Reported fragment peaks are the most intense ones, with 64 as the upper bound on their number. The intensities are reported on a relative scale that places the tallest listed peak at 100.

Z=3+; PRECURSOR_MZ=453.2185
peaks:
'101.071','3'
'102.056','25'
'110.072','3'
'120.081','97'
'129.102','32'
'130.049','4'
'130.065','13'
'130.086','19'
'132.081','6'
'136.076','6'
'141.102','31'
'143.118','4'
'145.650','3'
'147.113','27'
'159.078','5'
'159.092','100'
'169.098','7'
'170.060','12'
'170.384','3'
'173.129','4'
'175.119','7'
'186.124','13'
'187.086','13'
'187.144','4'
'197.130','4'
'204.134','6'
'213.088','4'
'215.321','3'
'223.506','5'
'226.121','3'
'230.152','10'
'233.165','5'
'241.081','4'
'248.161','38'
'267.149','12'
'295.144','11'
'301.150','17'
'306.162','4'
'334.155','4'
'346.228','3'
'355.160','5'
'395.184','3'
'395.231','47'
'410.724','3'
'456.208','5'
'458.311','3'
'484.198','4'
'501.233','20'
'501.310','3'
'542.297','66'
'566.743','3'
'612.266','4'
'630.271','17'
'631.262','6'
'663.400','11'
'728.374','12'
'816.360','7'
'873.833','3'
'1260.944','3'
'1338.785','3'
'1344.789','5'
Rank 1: [Carbamidomethyl]-KDAEEWFFTK
Match confidence: 0.80
Other possibilities: K[Carbamidomethyl]DAEEWFFTK - 0.10
The site of the modification is ambiguous.
From protein: Keratin, type I cytoskeletal 14 (KRT14, P02533)
Protein positions: 300-309
Precursor neutral mass: 1356.634 Da
Marked peaks, taking the likeliest candidate: y1 at 147.113, y2 at 248.161, y3 at 395.231, y4 at 542.297, y5 at 728.374, b1 at 186.124, b2 at 301.150, b4 at 501.233, b5 at 630.271, b6 at 816.360, y1-H2O at 129.102, y1-NH3 at 130.086, y2-H2O at 230.152, b3-NH3 at 355.160, b4-NH3 at 484.198, b5-H2O at 612.266, int(FF-CO) at 267.149, int(FF) at 295.144, int(WF-CO) at 306.162, int(WF) at 334.155, immonium E at 102.056, immonium F at 120.081, immonium W at 159.092

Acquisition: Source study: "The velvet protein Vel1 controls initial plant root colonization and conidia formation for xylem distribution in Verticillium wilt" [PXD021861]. The sample was taken from Verticillium dahliae JR2. Experimental condition: strain: JR2; material: mycelium; medium: potato dextrose medium; time: 72 h growth; extract: GFP-Trap affinity pull-down. Digestion: trypsin. Tandem mass spectra were obtained on Q Exactive HF. Peaks come from MaxQuant's processed lists, in which most multiply charged fragments are given as 1+.